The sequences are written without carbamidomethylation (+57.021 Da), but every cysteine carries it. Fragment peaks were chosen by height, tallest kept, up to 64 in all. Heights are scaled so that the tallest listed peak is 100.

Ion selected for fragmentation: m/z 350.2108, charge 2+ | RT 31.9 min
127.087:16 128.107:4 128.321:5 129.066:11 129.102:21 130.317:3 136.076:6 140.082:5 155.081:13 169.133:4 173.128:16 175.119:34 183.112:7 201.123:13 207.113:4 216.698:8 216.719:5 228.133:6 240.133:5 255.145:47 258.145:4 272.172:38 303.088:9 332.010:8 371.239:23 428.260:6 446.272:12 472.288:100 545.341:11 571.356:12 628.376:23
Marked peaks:
129.07 → b2
173.13 → VT-CO internal
175.12 → y1
183.11 → VT-H2O internal
201.12 → VT internal
228.13 → b3
240.13 → GVT-H2O internal
255.15 → y2-NH3
258.15 → GVT internal
272.17 → y2
371.24 → y3
472.29 → y4
571.36 → y5
628.38 → y6
Rank 1: AGVTVPR (high)
Modifications: none
Precursor error: -0.7 ppm
Bonds covered: 6 of 6
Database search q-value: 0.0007
Protein match: NADH-ubiquinone oxidoreductase 78 kDa subunit, mitochondrial (NUO78, A0A229Y234)
Protein positions: 58-64
Organism: Aspergillus fumigatus
Measured neutral mass: 698.407 Da
Stretches of unproven order: none

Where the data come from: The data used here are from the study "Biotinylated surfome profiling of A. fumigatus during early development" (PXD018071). The sample under study is from Aspergillus fumigatus CEA10. Surface biotinylation, bead disruption, PBS then SDS extraction, streptavidin enrichment, trypsin/Lys-C digestion, nanoLC Q Exactive HF data-dependent MS2 (Top15), two analytical replicates. The sample: strain: CEA10; extract: SDS buffer extract. The proteins were cleaved with trypsin. Instrument for these spectra: Q Exactive HF.